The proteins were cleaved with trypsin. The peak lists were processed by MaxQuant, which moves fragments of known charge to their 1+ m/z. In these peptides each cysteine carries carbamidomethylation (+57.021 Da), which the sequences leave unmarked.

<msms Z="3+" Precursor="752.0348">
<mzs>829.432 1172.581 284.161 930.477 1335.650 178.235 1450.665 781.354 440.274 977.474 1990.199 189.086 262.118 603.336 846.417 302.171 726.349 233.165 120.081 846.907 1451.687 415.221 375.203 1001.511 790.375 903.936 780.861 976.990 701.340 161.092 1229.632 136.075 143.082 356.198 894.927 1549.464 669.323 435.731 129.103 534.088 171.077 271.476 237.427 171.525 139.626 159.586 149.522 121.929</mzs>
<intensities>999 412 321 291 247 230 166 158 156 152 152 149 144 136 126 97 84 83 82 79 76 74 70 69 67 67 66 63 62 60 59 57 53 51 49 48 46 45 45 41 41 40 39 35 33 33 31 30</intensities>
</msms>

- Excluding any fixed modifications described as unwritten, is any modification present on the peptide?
  No, nothing to report.

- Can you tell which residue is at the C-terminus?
  Lysine, K.

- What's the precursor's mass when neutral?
  By the relation M = (m/z − 1.00728) × 3, M is 2253.083 Da.

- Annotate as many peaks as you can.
  440.274 is y3 +HRK; 603.336 is y4 +Y; 829.432 is y6 +PE; 415.221 is y6++; 930.477 is y7 +T; 1001.511 is y8 +A; 1172.581 is y10 +GN; 1335.650 is y11 +Y; 1450.665 is y12 +D; 846.417 is y14++ +LQ; 189.086 is b2 +ST; 302.171 is b3 +L; 129.103 is y1-H2O; 780.861 is y13-H2O++; 781.354 is y13-NH3++; 894.927 is y15-NH3++; 171.077 is b2-H2O; 284.161 is b3-H2O; 161.092 is a2; 262.118 is internal FN; 375.203 is internal LFN; 120.081 is imm F; 136.075 is imm Y

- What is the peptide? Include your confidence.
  {"STLFNLQDYGNATPEYHRK": 0.99}

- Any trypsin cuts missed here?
  1 missed, following R18.